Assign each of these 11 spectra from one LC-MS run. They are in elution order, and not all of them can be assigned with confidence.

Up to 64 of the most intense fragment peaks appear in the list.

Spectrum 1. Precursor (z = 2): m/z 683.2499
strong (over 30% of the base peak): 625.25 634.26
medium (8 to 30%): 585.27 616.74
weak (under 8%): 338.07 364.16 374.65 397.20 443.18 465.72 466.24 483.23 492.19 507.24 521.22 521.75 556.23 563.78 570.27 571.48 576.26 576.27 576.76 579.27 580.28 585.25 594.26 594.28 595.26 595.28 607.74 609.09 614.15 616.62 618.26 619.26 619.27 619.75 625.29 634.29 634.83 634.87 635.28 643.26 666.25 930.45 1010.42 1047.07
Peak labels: 364.16 [y3], 930.45 [y8], 465.72 [y8 2+], 556.23 [y9 2+], 507.24 [y9-H3PO4 2+], 338.07 [b3-H3PO4], 634.26 [parent-H3PO4 2+]
Top candidate: S[+79.9663]ST[+79.9663]PRESPC[+57.0215]GK, 0.60; SS[+79.9663]T[+79.9663]PRESPC[+57.0215]GK, 0.30; other, 0.10
The site of the modification is ambiguous.
Neutral mass: 1364.485 Da

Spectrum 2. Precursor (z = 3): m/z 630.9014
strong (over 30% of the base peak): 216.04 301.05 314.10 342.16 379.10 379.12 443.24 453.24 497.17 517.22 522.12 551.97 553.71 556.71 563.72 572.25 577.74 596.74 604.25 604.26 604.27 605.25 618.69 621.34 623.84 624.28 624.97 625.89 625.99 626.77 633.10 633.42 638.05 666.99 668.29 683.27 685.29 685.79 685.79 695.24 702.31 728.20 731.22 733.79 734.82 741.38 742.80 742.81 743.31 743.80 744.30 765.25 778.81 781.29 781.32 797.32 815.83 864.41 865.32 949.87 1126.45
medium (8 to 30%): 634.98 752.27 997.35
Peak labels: 752.27 [y6], 1126.45 [y10], 563.72 [y10 2+], 685.29 [y12 2+], 742.80 [y13 2+], 522.12 [b3], 765.25 [b5], 733.79 [y13-H2O 2+], 379.10 [a2], 216.04 [imm(Y(ph))], 685.79 [y12 2+ isotope], 685.79 [y12 2+ isotope]
Top candidate: YY[+79.9663]DSRPGGYGY[+79.9663]GYGR, 0.35; YY[+79.9663]DSRPGGYGYGY[+79.9663]GR, 0.30; Y[+79.9663]YDSRPGGYGY[+79.9663]GYGR, 0.15; Y[+79.9663]YDSRPGGYGYGY[+79.9663]GR, 0.10
The site of the modification is ambiguous.
Source protein: RNA-binding protein 3 (RBM3, P98179); Neutral mass: 1889.682 Da

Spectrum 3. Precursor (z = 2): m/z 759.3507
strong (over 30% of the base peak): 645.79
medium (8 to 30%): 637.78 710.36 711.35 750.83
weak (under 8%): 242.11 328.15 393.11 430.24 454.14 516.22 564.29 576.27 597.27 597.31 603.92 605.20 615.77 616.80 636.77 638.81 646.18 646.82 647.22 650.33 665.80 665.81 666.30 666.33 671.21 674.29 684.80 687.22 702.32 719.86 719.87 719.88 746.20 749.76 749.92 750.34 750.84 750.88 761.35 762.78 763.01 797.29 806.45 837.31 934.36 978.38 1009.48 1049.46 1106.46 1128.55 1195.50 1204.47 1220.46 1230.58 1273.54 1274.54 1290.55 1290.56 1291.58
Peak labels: 430.24 [y4], 1049.46 [y8], 1106.46 [y9], 1290.56 [y11], 645.79 [y11 2+], 702.32 [y12 2+], 516.22 [y8-H2O 2+], 1273.54 [y11-NH3], 636.77 [y11-H2O 2+], 710.36 [parent-H3PO4 2+], 750.34 [parent-H2O 2+], 750.83 [parent-NH3 2+], 242.11 [int PSG], 750.84 [parent-H2O 2+ isotope], 1274.54 [y11-NH3 isotope]
Top candidate: NLPSGYGY[+79.9663]RPASR, 0.45; NLPSGY[+79.9663]GYRPASR, 0.40
The site of the modification is ambiguous.
Source protein: Inositol hexakisphosphate and diphosphoinositol-pentakisphosphate kinase 2 (PPIP5K2, O43314); Neutral mass: 1516.687 Da

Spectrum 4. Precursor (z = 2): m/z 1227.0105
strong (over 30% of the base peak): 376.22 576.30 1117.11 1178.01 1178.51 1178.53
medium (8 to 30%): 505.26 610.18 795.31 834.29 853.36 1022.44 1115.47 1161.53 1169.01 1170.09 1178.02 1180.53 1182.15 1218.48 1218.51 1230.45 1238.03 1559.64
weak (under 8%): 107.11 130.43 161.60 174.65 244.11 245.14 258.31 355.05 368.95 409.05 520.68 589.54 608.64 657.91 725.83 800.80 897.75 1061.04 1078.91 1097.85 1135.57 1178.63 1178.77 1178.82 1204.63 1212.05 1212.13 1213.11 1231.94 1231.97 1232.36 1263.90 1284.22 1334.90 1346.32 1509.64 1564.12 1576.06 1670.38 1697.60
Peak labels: 376.22 [y4], 505.26 [y5], 576.30 [y6], 1115.47 [y11], 1559.64 [y15], 795.31 [b6], 1022.44 [b8], 1178.01 [parent-H3PO4 2+], 1218.48 [parent-NH3 2+]
Top candidate: RQDS[+79.9663]DLVQC[+57.0215]GVTSPSS[+79.9663]AEATGK, 0.30; RQDS[+79.9663]DLVQC[+57.0215]GVTS[+79.9663]PSSAEATGK, 0.25; RQDS[+79.9663]DLVQC[+57.0215]GVTSPS[+79.9663]SAEATGK, 0.15; RQDS[+79.9663]DLVQC[+57.0215]GVT[+79.9663]SPSSAEATGK, 0.10
The site of the modification is ambiguous.
Source protein: Chromobox protein homolog 8 (CBX8, Q9HC52); Neutral mass: 2452.006 Da

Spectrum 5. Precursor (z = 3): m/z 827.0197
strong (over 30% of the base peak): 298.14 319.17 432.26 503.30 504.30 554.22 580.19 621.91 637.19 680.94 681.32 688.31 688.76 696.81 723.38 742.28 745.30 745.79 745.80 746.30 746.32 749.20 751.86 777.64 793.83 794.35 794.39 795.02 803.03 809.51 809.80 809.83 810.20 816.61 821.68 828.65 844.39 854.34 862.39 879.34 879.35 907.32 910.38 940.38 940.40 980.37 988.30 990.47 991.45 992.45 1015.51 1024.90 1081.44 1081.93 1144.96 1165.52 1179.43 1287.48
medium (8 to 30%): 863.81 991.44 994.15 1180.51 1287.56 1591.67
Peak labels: 432.26 [y4], 503.30 [y5], 723.38 [y7], 745.30 [y13 2+], 862.39 [b8], 1165.52 [y11-H3PO4], 844.39 [b8-H2O], 980.37 [b17-NH3 2+], 794.35 [parent-H3PO4 3+], 745.80 [y13 2+ isotope], 746.30 [y13 2+ 2nd isotope]
Top candidate: SRSESDLSQPES[+79.9663]DEEGYALSGR, 0.90
Formula: C96H152N29O46P; Theoretical neutral mass: 2478.0184 Da; Error: +7.6 ppm; Bonds covered: 5 of 21; Source protein: Probable E3 ubiquitin-protein ligase HERC1 (HERC1, Q15751); Neutral mass: 2478.037 Da

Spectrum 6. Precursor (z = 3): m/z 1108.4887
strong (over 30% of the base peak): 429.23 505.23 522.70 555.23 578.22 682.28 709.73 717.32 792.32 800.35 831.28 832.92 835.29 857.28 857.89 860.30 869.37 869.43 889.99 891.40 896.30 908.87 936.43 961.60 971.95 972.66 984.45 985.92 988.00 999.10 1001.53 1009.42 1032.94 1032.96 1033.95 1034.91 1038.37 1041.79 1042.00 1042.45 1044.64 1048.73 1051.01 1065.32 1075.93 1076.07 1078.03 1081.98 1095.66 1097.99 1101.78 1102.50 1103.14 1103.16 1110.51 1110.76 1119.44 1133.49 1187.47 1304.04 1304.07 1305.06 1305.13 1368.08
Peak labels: 505.23 [y4], 1032.94 [y20 2+], 1304.07 [y26 2+], 1368.08 [y27 2+], 429.23 [b4], 717.32 [b6], 869.37 [y16-NH3 2+], 1102.50 [parent-H2O 3+]
Top candidate: SIVEC[+57.0215]QPDASATPGVGTADS[+79.9663]PAAPTDSRDDQK, 0.30; SIVEC[+57.0215]QPDASATPGVGTADSPAAPTDS[+79.9663]RDDQK, 0.15; SIVEC[+57.0215]QPDASATPGVGTADSPAAPT[+79.9663]DSRDDQK, 0.10; other, 0.45
The site of the modification is ambiguous.
Neutral mass: 3322.444 Da

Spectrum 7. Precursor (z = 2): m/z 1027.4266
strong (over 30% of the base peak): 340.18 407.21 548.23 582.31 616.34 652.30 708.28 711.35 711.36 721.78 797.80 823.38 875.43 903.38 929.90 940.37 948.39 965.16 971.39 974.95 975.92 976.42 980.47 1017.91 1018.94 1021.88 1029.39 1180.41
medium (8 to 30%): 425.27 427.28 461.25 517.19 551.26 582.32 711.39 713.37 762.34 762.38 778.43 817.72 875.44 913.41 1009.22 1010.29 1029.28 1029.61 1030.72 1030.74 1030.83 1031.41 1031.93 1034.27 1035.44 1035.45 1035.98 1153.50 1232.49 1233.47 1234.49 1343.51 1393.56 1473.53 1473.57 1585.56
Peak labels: 1180.41 [y10], 1343.51 [y11], 340.18 [b3], 582.31 [b5], 711.36 [b6], 1232.49 [b9]
Top candidate: LPEIEEYY[+79.9663]DGNTSSNSR, 0.80; other, 0.20
Neutral mass: 2052.839 Da

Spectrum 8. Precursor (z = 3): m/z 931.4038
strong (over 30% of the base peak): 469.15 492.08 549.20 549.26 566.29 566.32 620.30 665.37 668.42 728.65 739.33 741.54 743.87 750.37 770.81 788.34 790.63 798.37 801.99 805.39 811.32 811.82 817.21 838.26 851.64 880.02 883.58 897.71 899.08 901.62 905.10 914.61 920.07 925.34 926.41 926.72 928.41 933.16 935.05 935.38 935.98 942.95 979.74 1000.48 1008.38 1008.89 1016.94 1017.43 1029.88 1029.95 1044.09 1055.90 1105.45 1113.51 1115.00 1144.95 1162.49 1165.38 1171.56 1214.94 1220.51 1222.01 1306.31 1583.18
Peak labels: 549.20 [y8 2+], 811.32 [y13 2+], 1162.49 [y19 2+], 566.29 [b6], 665.37 [b7], 1171.56 [b11], 1055.90 [y17-NH3 2+], 1105.45 [y18-NH3 2+], 1113.51 [y19-H3PO4 2+], 549.26 [b6-NH3], 811.82 [y13 2+ isotope]
Top candidate: GPSLNPVLDYDHGSRSQES[+79.9663]GYYDR, 0.20; GPSLNPVLDYDHGSRS[+79.9663]QESGYYDR, 0.20; GPSLNPVLDYDHGS[+79.9663]RSQESGYYDR, 0.10; other, 0.50
The site of the modification is ambiguous.
Neutral mass: 2791.190 Da

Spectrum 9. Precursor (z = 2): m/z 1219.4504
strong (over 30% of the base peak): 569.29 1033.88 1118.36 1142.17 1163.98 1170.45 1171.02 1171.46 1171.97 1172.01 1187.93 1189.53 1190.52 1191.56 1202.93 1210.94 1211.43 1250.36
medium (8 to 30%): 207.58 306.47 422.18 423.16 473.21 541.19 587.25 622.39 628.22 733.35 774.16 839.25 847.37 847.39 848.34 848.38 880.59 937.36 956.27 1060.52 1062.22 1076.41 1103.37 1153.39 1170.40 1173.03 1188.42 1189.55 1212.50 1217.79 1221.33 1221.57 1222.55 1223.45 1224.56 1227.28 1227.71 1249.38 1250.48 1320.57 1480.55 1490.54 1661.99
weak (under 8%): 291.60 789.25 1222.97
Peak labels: 733.35 [y7], 847.39 [y8], 1189.53 [y11], 1320.57 [y12], 1249.38 [b11], 473.21 [y5-NH3], 541.19 [b5-H2O], 628.22 [b6-H2O], 1210.94 [parent-NH3 2+]
Top candidate: EDQEGSGGDY[+79.9663]MPMNNWGSGNGR, 0.60; other, 0.40
Neutral mass: 2436.886 Da

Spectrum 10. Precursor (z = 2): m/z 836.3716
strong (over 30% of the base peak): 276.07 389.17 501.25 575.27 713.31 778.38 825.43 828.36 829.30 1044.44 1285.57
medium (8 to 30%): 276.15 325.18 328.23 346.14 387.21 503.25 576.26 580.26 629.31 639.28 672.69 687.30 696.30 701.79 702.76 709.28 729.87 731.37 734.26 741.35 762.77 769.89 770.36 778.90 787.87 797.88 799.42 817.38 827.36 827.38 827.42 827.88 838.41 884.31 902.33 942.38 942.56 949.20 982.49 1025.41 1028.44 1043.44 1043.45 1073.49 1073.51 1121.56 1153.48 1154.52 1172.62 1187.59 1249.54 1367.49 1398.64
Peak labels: 276.15 [y2], 575.27 [y5], 829.30 [y7], 942.38 [y8], 1043.44 [y9], 501.25 [b4], 629.31 [b5], 1025.41 [y9-H2O], 1073.51 [y10-H3PO4], 1153.48 [y10-H2O], 825.43 [b7-H2O], 827.36 [parent-H2O 2+], 387.21 [int C[+57.0215]IL]
Top candidate: NC[+57.0215]ILQTLSS[+79.9663]PDSEK, 0.85; NC[+57.0215]ILQTLS[+79.9663]SPDSEK, 0.05
The site of the modification is ambiguous.
Formula: C65H111N18O29PS; Theoretical neutral mass: 1670.7223 Da; Error: +3.8 ppm; Bonds covered: 6 of 13; Source protein: Centrosomal protein kizuna (KIZ, Q2M2Z5); Neutral mass: 1670.729 Da

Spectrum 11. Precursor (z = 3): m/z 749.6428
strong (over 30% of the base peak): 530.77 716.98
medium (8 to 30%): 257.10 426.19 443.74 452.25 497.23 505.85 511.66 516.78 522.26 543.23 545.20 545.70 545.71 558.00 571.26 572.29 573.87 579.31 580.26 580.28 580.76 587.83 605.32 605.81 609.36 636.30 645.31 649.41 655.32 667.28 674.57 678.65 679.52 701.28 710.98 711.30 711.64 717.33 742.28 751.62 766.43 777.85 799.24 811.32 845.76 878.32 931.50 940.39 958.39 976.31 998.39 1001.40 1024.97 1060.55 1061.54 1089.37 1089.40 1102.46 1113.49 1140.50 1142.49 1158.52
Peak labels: 976.31 [y8], 1089.40 [y9], 545.20 [y9 2+], 878.32 [y15 2+], 1158.52 [b10], 636.30 [b11 2+], 931.50 [b9-H3PO4], 1060.55 [b10-H3PO4], 1140.50 [b10-H2O], 530.77 [b10-H3PO4 2+], 711.30 [b12-NH3 2+], 958.39 [b17-H3PO4 2+], 998.39 [b17-H2O 2+], 716.98 [parent-H3PO4 3+]
Top candidate: QLHLEGAS[+79.9663]LELS[+79.9663]DDDTESK, 0.55; QLHLEGAS[+79.9663]LELSDDDTES[+79.9663]K, 0.20; QLHLEGAS[+79.9663]LELSDDDT[+79.9663]ESK, 0.15
The site of the modification is ambiguous.
Source protein: Myosin-10 (MYH10, P35580); Neutral mass: 2245.907 Da

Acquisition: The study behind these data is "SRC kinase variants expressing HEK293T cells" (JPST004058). The sample derives from Homo sapiens. Conditions of this sample: strain: HEK293T; material: cell lysate; extract: TiO2 phosphopeptide enrichment. Digest: trypsin.